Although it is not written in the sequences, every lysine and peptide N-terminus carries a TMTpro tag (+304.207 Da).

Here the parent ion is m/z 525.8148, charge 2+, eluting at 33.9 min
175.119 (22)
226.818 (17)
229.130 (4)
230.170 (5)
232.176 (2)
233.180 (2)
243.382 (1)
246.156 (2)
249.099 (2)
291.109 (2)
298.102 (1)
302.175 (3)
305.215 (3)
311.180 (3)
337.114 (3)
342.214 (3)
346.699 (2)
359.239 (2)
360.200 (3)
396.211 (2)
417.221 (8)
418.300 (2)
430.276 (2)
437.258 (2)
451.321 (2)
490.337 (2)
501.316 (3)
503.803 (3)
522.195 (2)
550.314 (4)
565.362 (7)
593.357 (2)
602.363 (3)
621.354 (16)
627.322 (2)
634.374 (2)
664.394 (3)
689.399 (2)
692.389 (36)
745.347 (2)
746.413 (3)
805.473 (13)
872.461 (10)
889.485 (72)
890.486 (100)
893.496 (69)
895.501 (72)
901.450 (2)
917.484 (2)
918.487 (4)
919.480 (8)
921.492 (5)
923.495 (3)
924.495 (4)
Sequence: GSTAALAR
Reliability: confident
PTMs: only the fixed ones; Chemical formula: C38[13C]7H80N12[15N]2O14; Calculated monoisotopic mass: 1049.6154 Da; Explained intensity: 22%; Protein's organism: Bdellovibrio bacteriovorus; Precursor neutral mass: 1049.615 Da; Order not shown by the fragments: none
Assignments:
  175.119 y1
  229.130 y2-17
  246.156 y2
  305.215 intact tag
  342.214 y3-17
  359.239 y3
  430.276 y4
  501.316 y5
  550.314 b3
  593.357 a4
  602.363 y6
  621.354 b4
  664.394 a5
  689.399 y7
  692.389 b5
  805.473 b6

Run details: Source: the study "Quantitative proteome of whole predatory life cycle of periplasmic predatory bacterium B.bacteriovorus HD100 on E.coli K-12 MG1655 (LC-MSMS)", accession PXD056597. Sample species: Bdellovibrio bacteriovorus HD100. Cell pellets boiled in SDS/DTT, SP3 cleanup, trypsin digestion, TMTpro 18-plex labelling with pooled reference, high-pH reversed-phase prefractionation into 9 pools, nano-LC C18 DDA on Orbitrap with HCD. Sample details: strain: HD100 and K-12 MG1655; material: cell pellet; genotype: wild type; medium: Ca/HEPES buffer. Proteins were subjected to digestion with trypsin. Instrument = Orbitrap Fusion Lumos.